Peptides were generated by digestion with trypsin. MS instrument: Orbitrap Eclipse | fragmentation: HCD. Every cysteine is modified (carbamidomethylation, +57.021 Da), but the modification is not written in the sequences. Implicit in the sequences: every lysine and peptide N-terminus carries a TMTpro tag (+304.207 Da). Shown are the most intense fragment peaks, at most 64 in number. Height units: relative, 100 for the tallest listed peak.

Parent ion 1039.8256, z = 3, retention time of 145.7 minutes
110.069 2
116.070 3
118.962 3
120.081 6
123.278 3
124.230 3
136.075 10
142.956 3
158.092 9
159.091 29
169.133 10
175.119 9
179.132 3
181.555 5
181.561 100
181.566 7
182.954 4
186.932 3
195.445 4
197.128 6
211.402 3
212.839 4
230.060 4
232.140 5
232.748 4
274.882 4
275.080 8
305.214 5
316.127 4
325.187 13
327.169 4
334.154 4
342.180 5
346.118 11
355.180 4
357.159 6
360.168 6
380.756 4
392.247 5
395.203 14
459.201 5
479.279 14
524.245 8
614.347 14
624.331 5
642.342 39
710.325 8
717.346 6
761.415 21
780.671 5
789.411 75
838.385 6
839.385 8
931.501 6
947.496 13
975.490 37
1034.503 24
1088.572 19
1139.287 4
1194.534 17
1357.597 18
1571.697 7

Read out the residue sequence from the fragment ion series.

The precursor m/z of 1039.8256 at charge 3+ translates to a neutral mass of 3116.455 Da.

The y ladder begins at 19.018 (water plus a proton) and is read from the C-terminus:
y1 175.119: +156.101 = R
y2 232.140: +57.021 = G
y3 395.203: +163.063 = Y
y4 524.245: +129.042 = E
y5 710.325: +186.080 = W
y6 838.385: +128.060 = Q
y8 1034.503: +196.118 = maybe P + V; order not shown
y9 1194.534: +160.031 = C(+57.02)
y10 1357.597: +163.063 = Y
y12 1571.697: +214.100 = maybe D + V; order not shown
Subtracting the last y ion from MH+: 1545.77 = an unassigned stretch

From a start of one proton (1.007), the b ions read from the N-terminal end:
b1 392.247: +391.240 = S with the terminal +304.21
b2 479.279: +87.032 = S
b3 642.342: +163.063 = Y
b4 789.411: +147.069 = F
b5 975.490: +186.079 = W
b6 1088.572: +113.082 = L/I

Given the precursor mass, the b ion at 1088.572 and the y ion at 1571.697 break bonds that are 458.20 apart: an unassigned stretch

Result: SSYFWL[458.20][214.100]YC[196.118]QWEYGR, incomplete where a mass is shown. L stands for leucine or isoleucine, which have the same mass.

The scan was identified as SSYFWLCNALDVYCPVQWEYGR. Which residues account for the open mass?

Gap 458.20 -> C[Carbamidomethyl]NAL (458.195)
Gap 214.100 -> DV (214.095)
Gap 196.118 -> PV (196.121)
Calculated mass 3116.449 Da; observed 3116.455 Da.

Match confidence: high
Interpreted peaks:
ion	m/z
immonium F	120.081
immonium Y	136.075
y1-NH3	158.092
immonium W	159.091
PV-CO internal	169.133
y1	175.119
PV internal	197.128
y2	232.140
CN internal	275.080
tag ion	305.214
WE internal	316.127
PVQ internal	325.187
FW internal	334.154
CNA internal	346.118
CPV internal	357.159
b1	392.247
y3	395.203
LCNA internal	459.201
b2	479.279
y4	524.245
a3	614.347
b3-H2O	624.331
b3	642.342
y5	710.325
a4	761.415
b4	789.411
y6	838.385
a5	947.496
b5	975.490
y8	1034.503
b6	1088.572
y9	1194.534
y10	1357.597
y12	1571.697